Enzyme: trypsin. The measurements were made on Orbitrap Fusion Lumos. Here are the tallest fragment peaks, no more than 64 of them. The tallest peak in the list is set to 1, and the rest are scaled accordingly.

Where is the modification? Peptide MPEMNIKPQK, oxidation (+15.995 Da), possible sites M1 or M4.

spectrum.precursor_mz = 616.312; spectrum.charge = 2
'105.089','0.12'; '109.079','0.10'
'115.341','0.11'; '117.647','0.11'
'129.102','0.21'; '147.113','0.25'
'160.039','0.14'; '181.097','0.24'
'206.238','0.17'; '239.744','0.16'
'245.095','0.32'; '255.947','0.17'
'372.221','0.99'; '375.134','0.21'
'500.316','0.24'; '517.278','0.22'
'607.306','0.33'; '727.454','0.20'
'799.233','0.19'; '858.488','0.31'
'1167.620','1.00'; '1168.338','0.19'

The position is M1, as in M(+15.99)PEMNIKPQK. When tested against b2 at 245.095 and y7 at 858.488, the placement at M1 holds and the placement at M4 does not.

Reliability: confident, 99%
Fragment matches:
  372.221 y3
  607.306 prec-H2O^2
  245.095 b2
  858.488 y7
  147.113 y1
  181.097 b2-CH4SO
  500.316 y4
  375.134 int. EMN
  129.102 y1-H2O
  727.454 y6